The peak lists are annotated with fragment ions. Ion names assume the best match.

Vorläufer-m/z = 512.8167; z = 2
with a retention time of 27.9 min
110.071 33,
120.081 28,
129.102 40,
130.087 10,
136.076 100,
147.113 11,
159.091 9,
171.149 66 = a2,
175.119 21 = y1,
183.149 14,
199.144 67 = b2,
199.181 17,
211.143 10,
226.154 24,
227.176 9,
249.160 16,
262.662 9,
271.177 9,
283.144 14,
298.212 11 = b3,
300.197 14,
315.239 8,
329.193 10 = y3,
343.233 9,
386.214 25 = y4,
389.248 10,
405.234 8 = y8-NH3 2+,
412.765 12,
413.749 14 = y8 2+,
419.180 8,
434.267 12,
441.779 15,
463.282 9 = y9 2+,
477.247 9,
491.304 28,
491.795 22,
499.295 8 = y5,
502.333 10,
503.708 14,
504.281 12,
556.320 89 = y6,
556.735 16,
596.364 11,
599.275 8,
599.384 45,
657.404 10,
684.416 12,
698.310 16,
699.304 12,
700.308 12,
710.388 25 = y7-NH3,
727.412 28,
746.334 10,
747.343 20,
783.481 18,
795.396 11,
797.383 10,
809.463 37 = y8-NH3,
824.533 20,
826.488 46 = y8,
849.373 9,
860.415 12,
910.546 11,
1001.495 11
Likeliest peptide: VVVK[Carbamyl]GLGPGR (probable)
Modifications: carbamylation on K4 | Mass error: -0.1 ppm | Matched intensity: 34% | Bonds covered: 8 of 9 | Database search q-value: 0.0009 | Protein match: Small ribosomal subunit protein uS11m (MRPS11, P82912) | Protein positions: 149-158 | Taxon: Homo sapiens | Precursor neutral mass: 1023.619 Da

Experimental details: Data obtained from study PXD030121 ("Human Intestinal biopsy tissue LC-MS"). Material from Homo sapiens was analysed. Sample conditions: material: colon biopsy tissue; clinical group: severe ulcerative colitis; treatment: none (no infliximab history). Proteolysis was carried out with trypsin. Instrument: Orbitrap Exploris 480; fragmentation: HCD.